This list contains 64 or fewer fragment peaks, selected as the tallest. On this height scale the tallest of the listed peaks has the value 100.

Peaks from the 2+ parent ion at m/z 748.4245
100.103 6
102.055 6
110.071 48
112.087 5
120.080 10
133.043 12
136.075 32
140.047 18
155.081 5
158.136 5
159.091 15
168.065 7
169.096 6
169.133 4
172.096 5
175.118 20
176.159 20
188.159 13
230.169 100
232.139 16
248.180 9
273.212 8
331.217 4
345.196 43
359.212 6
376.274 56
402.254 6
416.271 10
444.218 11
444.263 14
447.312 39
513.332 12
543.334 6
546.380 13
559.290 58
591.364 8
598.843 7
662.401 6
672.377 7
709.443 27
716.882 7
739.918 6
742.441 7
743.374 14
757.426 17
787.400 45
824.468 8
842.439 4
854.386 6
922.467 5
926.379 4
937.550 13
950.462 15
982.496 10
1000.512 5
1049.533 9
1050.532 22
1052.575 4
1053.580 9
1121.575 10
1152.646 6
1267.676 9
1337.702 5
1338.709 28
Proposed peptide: (+229.16)-DVDLDYVAK(+229.16), probability 99%
Modified residues: a TMT 6/10/11-plex tag on the N-terminus and a TMT 6/10/11-plex tag on K9 | Chemical formula: C62[13C]8H112N12[15N]2O21 | Calculated monoisotopic mass: 1494.8336 Da | Matched intensity: 51% | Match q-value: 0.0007 | Measured neutral mass: 1494.834 Da | Order not shown by the fragments: none
Annotated peaks:
m/z 136.075: immonium Y
m/z 230.169: tag ion
m/z 345.196: b1
m/z 376.274: y1
m/z 416.271: a2
m/z 444.263: b2
m/z 447.312: y2
m/z 546.380: y3
m/z 559.290: b3
m/z 672.377: b4
m/z 709.443: y4
m/z 787.400: b5
m/z 824.468: y5
m/z 922.467: a6
m/z 937.550: y6
m/z 950.462: b6
m/z 1049.533: b7
m/z 1052.575: y7

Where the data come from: Derived from Nematostella vectensis. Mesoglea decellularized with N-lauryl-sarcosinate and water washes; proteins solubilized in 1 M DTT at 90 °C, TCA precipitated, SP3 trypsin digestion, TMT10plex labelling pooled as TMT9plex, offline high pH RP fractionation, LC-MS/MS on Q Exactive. Experimental condition: material: decellularized mesoglea (extracellular matrix). Cleaved with trypsin. The experiment used Q Exactive as its mass spectrometer.